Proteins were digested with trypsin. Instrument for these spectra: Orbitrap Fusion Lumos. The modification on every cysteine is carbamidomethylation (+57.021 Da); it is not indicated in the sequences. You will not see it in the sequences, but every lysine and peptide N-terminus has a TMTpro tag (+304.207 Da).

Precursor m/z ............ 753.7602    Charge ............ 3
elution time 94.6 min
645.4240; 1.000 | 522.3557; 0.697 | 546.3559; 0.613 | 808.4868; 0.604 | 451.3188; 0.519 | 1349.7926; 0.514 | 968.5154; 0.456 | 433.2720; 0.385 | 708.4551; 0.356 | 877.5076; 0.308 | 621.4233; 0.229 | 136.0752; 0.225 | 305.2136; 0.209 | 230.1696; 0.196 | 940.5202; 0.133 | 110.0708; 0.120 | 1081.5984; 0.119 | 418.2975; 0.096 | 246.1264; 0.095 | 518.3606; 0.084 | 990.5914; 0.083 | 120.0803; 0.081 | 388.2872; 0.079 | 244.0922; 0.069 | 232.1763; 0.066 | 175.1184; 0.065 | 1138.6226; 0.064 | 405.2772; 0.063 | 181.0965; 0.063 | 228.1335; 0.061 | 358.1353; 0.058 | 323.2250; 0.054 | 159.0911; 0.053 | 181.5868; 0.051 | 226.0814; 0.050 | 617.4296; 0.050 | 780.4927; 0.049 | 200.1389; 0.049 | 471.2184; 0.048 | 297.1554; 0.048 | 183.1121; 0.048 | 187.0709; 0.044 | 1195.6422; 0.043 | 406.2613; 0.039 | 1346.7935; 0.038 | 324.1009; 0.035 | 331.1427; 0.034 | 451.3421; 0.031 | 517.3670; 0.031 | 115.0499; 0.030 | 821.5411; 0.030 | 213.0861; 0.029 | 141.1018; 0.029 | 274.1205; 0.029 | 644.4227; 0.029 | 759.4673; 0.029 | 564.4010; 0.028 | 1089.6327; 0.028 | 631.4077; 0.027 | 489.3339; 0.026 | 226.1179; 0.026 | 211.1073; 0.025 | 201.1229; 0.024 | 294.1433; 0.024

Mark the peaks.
[(451.3188, "y1+"), (522.3557, "y2+"), (621.4233, "y3+"), (708.4551, "y4+"), (821.5411, "y5+"), (433.2720, "b1+"), (546.3559, "b2+"), (645.4240, "b3+"), (808.4868, "b4+"), (968.5154, "b5+"), (1081.5984, "b6+"), (1138.6226, "b7+"), (1195.6422, "b8+"), (405.2772, "a1+"), (518.3606, "a2+"), (617.4296, "a3+"), (780.4927, "a4+"), (940.5202, "a5+"), (115.0499, "internal GG"), (183.1121, "internal LS-H2O"), (187.0709, "internal GE"), (200.1389, "internal NL-CO"), (201.1229, "internal LS"), (226.0814, "internal EN-H2O"), (228.1335, "internal NL"), (244.0922, "internal EN"), (246.1264, "internal CI-CO"), (274.1205, "internal CI"), (324.1009, "internal YC"), (331.1427, "internal CIG"), (358.1353, "internal GGEN"), (136.0752, "Y immonium"), (305.2136, "tag ion")]

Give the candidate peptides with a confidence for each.
QIVYCIGGENLSVAK
Chance of being right: 0.99

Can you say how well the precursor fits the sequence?
Taking 753.7603 as the calculated m/z, the error equals -0.1 ppm.

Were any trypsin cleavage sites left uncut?
No, none.

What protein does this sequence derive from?
26S proteasome non-ATPase regulatory subunit 5 (Psmd5, Q8BJY1), residues 129 to 143.